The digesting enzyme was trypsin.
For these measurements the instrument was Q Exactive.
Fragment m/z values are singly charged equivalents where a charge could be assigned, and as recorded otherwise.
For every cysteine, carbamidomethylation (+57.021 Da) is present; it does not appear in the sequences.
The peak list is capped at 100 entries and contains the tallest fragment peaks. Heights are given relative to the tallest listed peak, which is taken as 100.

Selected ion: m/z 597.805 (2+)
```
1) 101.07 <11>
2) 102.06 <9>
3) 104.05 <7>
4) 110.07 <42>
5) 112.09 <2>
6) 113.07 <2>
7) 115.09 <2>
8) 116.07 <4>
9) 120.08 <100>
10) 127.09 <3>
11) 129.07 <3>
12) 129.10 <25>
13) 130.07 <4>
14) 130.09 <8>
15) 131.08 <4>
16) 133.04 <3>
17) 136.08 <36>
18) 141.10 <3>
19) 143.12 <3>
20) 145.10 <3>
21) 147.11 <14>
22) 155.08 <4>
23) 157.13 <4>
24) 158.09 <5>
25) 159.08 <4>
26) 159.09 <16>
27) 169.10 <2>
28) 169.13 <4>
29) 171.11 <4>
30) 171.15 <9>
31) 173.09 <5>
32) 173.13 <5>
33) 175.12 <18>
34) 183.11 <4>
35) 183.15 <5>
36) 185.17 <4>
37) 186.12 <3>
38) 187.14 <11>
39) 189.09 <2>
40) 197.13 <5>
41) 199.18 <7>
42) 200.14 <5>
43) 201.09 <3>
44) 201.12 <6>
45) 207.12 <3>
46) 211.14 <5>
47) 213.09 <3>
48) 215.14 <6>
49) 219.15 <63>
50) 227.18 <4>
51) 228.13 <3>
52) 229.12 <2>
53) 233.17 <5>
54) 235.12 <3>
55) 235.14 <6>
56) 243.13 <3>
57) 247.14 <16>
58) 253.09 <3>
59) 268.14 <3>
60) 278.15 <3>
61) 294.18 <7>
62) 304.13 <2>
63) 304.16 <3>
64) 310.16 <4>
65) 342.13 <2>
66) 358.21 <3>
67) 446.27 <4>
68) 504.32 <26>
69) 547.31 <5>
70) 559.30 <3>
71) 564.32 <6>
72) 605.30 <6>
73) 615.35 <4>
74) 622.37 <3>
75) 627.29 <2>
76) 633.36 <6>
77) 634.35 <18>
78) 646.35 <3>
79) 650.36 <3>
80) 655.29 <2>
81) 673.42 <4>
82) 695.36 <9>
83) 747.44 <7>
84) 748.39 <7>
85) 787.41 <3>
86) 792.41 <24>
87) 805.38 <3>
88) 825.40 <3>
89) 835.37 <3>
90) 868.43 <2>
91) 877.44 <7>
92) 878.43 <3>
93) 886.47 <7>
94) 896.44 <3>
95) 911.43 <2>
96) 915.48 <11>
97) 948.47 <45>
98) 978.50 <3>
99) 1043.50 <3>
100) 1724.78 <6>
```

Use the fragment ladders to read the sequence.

A neutral mass of 1193.595 Da follows from the precursor at m/z 597.805 with charge 2+.

y series read C-terminus first; origin at water plus a proton (19.018):
y1 147.11: +128.09 = K
y2 294.18: +147.07 = F
y4 504.32: +210.14 = maybe L/I + P; order not shown
y5 633.36: +129.04 = E
y6 748.39: +115.03 = D
y7 877.44: +129.05 = E
y8 948.47: +71.03 = A
Whole peptide (MH+) minus the last y ion: 246.13 = maybe F + V; order not shown

Sequence with mass gaps: {246.13}AEDE{210.14}FK.

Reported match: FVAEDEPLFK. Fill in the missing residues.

FV weighs 246.137, for the gap of 246.13.
PL weighs 210.137, for the gap of 210.14.
Calculated mass 1193.597 Da; observed 1193.595 Da.

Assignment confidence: firm
Peak annotations:
y1 147.11
y2 294.18
y4 504.32
y5 633.36
y6 748.39
y7 877.44
y8 948.47
b2 247.14
y1-H2O 129.10
y1-NH3 130.09
y5-H2O 615.35
a2 219.15
DEP internal 342.13
PLF internal 358.21
Imm-E 102.06
Imm-F 120.08